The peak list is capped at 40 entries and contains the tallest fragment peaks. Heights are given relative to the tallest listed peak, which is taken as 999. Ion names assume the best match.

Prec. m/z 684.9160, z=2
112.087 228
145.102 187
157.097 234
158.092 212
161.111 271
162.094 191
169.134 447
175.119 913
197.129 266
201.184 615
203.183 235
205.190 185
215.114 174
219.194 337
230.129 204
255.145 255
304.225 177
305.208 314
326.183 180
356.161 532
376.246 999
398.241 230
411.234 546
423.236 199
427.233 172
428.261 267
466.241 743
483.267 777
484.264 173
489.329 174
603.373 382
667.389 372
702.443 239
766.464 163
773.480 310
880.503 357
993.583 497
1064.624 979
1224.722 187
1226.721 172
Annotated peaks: 112.087 immonium R-NH3; 158.092 y1-NH3+; 175.119 y1+; 255.145 y2-NH3+; 376.246 b1+; 398.241 int LNVA; 466.241 y5-NH3+; 483.267 y5+; 489.329 b2+; 603.373 b3+; 667.389 y7+; 702.443 b4+; 766.464 y8+; 773.480 b5+; 880.503 y9+; 993.583 y10+
Top candidate: (+304.21)-ALNVAIPGGPR
Assignment confidence: very high
Modifications: an iTRAQ 8-plex tag on the N-terminus; Monoisotopic mass: 1367.8192 Da; Error: -1.3 ppm; Intensity explained: 49%; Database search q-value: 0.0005; Species: Phaeodactylum tricornutum

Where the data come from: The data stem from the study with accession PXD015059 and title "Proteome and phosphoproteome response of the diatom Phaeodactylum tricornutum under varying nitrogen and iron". Sample from Phaeodactylum tricornutum. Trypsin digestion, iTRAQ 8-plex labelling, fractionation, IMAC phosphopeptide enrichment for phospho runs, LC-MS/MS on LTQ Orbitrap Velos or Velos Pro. Sample details: material: cells. For digestion, trypsin was used. Instrument: LTQ Orbitrap Velos.